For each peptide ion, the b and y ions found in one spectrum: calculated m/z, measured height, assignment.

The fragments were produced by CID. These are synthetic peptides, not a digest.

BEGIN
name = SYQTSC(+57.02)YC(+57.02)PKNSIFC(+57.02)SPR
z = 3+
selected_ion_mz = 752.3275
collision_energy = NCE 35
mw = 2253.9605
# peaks
- 251.103 [5] = b2
- 260.121 [1] = y4++
- 272.172 [1] = y2
- 333.655 [2] = y5++
- 359.204 [2] = y3
- 379.161 [5] = b3
- 433.713 [1] = y7++
- 480.209 [5] = b4
- 519.234 [5] = y4
- 554.782 [2] = y9++
- 567.241 [4] = b5
- 603.308 [22] = y10++
- 638.260 [3] = b10++
- 666.303 [24] = y5
- 683.324 [14] = y11++
- 695.282 [2] = b11++
- 727.272 [7] = b6
- 738.798 [7] = b12++
- 764.855 [14] = y12++
- 779.387 [5] = y6
- 795.340 [9] = b13++
- 844.871 [27] = y13++
- 866.419 [5] = y7
- 868.874 [3] = b14++
- 888.387 [49] = y14++
- 890.335 [4] = b7
- 938.911 [100] = y15++
- 948.889 [2] = b15++
- 980.462 [5] = y8
- 992.405 [2] = b16++
- 1002.940 [68] = y16++
- 1040.932 [2] = b17++
- 1050.366 [4] = b8
- 1108.557 [1] = y9
- 1147.418 [1] = b9
- 1205.609 [1] = y10
- 1275.513 [1] = b10
- 1365.640 [1] = y11
- 1389.556 [1] = b11
- 1476.588 [1] = b12
- 1589.672 [1] = b13
END

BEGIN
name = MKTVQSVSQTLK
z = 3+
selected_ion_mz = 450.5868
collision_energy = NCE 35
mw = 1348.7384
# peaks
- 147.113 [2] = y1
- 181.099 [1] = b3++
- 181.126 [1] = y3++
- 230.633 [1] = b4++
- 245.155 [1] = y4++
- 260.143 [5] = b2
- 260.197 [5] = y2
- 288.671 [7] = y5++
- 294.662 [11] = b5++
- 338.178 [15] = b6++
- 338.205 [15] = y6++
- 361.190 [6] = b3
- 361.245 [6] = y3
- 381.721 [7] = y7++
- 387.713 [23] = b7++
- 431.229 [5] = b8++
- 445.751 [1] = y8++
- 460.259 [3] = b4
- 489.303 [7] = y4
- 495.258 [1] = b9++
- 495.285 [1] = y9++
- 545.782 [4] = b10++
- 545.809 [4] = y10++
- 576.335 [100] = y5
- 588.317 [6] = b5
- 602.324 [5] = b11++
- 609.856 [40] = y11++
- 675.349 [19] = b6
- 675.404 [19] = y6
- 762.436 [24] = y7
- 774.418 [3] = b7
- 861.450 [1] = b8
- 890.494 [1] = y8
- 989.508 [1] = b9
- 989.563 [1] = y9
- 1090.556 [1] = b10
- 1090.610 [1] = y10
END

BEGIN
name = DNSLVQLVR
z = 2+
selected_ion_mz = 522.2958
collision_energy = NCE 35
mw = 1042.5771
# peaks
- 175.119 [19] = y1
- 230.077 [19] = b2
- 258.169 [1] = y4++
- 274.187 [21] = y2
- 307.703 [1] = y5++
- 317.109 [13] = b3
- 387.271 [21] = y3
- 407.761 [3] = y7++
- 430.193 [28] = b4
- 515.330 [69] = y4
- 529.262 [11] = b5
- 614.398 [100] = y5
- 657.320 [9] = b6
- 727.482 [24] = y6
- 770.404 [14] = b7
- 814.515 [35] = y7
- 869.473 [25] = b8
END

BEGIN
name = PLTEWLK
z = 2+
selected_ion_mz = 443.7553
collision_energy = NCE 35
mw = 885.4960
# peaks
- 147.113 [4] = y1
- 211.144 [18] = b2
- 260.197 [2] = y2
- 288.163 [1] = y4++
- 312.192 [3] = b3
- 338.687 [1] = y5++
- 395.229 [1] = y6++
- 446.276 [1] = y3
- 575.319 [6] = y4
- 627.314 [3] = b5
- 676.366 [100] = y5
- 740.398 [5] = b6
- 789.451 [19] = y6
END